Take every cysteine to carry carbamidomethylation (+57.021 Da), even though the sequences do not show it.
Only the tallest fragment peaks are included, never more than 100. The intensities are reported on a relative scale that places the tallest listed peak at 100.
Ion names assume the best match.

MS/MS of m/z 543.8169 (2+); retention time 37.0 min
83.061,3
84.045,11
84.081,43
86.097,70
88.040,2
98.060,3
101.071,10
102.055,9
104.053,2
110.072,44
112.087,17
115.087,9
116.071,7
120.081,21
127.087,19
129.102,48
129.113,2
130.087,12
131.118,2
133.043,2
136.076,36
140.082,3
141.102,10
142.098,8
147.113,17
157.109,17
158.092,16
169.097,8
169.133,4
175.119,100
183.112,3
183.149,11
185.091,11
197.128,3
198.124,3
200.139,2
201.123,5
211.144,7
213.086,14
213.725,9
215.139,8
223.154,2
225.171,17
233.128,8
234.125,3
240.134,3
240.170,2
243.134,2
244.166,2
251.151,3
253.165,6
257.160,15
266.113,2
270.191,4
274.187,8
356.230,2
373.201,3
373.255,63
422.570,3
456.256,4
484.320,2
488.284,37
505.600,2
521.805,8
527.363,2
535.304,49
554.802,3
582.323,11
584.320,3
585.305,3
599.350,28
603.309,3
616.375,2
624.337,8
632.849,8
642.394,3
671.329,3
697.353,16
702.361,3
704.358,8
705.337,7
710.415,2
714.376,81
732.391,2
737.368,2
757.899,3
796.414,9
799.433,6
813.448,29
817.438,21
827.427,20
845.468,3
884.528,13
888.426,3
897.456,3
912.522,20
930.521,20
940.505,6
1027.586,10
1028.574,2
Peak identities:
m/z 175.119: y1
m/z 274.187: y2
m/z 373.255: y3
m/z 488.284: y4
m/z 603.309: y5
m/z 704.358: y6
m/z 817.438: y7
m/z 930.521: y8
m/z 270.191: b2
m/z 484.320: b4
m/z 599.350: b5
m/z 714.376: b6
m/z 813.448: b7
m/z 912.522: b8
m/z 157.109: y1-H2O
m/z 158.092: y1-NH3
m/z 257.160: y2-NH3
m/z 356.230: y3-NH3
m/z 585.305: y5-H2O
m/z 799.433: y7-H2O
m/z 253.165: b2-NH3
m/z 582.323: b5-NH3
m/z 697.353: b6-NH3
m/z 796.414: b7-NH3
m/z 129.113: a1
m/z 535.304: parent-NH3^2
m/z 197.128: LT-H2O internal
m/z 215.139: LT internal
m/z 86.097: imm. L/I
m/z 88.040: imm. D
m/z 112.087: imm. R-NH3
Proposed peptide: RLLTDDVVR - 99%
Modifications: none; Calculated mass: 1085.6193 Da; Mass error: -0.1 ppm; Share of listed intensity explained: 54%; Bonds covered: 8 of 8; From protein: Uncharacterized protein (DPMN_045065, A0A9D4I114); Position in protein: 169-177

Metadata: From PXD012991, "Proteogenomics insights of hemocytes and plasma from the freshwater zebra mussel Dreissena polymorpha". This sample is of Dreissena polymorpha origin. The protein sample was treated with trypsin for digestion. Source instrument: Q Exactive.